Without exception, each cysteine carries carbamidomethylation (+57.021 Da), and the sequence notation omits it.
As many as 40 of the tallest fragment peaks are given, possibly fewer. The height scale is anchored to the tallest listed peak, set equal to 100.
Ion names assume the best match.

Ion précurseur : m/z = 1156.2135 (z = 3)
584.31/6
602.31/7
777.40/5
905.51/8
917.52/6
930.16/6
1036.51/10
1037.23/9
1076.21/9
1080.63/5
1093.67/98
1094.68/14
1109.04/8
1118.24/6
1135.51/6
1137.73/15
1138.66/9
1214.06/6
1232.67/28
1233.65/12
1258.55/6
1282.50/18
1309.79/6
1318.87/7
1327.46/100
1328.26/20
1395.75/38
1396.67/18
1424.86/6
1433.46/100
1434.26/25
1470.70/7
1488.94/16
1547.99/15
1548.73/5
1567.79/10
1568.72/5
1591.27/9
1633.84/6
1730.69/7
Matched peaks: 584.31: b6-H2O | 602.31: b6 | 777.40: y7 | 905.51: y8 | 930.16: y16 2+ | 1036.51: b19 2+ | 1076.21: y28 3+ | 1109.04: b20-H2O 2+ or y29 3+ | 1118.24: b20 2+ | 1135.51: y10 | 1214.06: y21 2+ | 1232.67: y11 | 1233.65: y11 iso1 | 1327.46: y23 2+ | 1395.75: y12 | 1396.67: y12 iso1 | 1433.46: y25 2+ | 1547.99: y27 2+ | 1567.79: y14 | 1568.72: y14 iso1 | 1730.69: y15
What it could be:
#1 AAVMTQPDPEDPLKDKYGDYPMVQSQGQTTR - 90%
Modifications: none; Calculated monoisotopic mass: 3465.6181 Da; Protein's organism: Chlamydomonas reinhardtii

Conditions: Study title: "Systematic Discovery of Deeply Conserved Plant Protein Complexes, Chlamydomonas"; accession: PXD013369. Sample source (organism): Chlamydomonas reinhardtii. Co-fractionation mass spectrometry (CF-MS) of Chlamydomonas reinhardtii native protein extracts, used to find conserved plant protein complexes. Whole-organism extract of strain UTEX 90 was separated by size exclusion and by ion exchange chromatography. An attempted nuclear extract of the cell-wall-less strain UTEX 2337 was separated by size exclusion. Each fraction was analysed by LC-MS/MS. Digestion enzyme: trypsin. The data were collected using CID fragmentation. Fragments were measured at unit resolution, so match them within 0.5 m/z.